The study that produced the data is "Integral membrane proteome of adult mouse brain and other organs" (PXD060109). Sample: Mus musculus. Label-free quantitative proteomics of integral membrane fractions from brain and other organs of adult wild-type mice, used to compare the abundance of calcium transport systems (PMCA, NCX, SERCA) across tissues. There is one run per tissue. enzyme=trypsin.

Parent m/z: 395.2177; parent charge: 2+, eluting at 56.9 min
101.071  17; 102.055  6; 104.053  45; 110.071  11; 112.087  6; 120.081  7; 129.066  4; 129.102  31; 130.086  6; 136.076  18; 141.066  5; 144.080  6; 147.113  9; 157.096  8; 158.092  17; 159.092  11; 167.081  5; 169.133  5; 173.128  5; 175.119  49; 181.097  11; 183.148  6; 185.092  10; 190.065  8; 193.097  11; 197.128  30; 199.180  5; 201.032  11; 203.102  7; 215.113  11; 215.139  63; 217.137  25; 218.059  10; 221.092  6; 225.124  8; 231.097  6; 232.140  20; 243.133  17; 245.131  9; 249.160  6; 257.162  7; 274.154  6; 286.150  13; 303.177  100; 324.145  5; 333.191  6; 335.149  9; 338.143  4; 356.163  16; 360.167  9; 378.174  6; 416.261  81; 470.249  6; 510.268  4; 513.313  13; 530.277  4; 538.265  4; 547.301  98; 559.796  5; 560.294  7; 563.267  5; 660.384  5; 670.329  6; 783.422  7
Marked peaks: 175.119: y1 +R, 232.140: y2 +G, 303.177: y3 +A, 416.261: y4 +I, 547.301: y5 +M, 274.154: y5^2+, 660.384: y6 +L, 243.133: b2 +EL, 158.092: y1-NH3, 215.113: y2-NH3, 286.150: y3-NH3, 530.277: y5-NH3, 225.124: b2-H2O, 356.163: b3-H2O, 102.055: a1, 215.139: a2, 101.071: int AG-CO, 129.066: int AG, 217.137: int LM-CO, 245.131: int LM, 104.053: immonium M, 112.087: immonium R-NH3
Best candidate: ELMIAGR (very strong)
Modified residues: none | Formula: C33H60N10O10S | Matched intensity: 64% | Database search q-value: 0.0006 | Residues the ladder does not order: none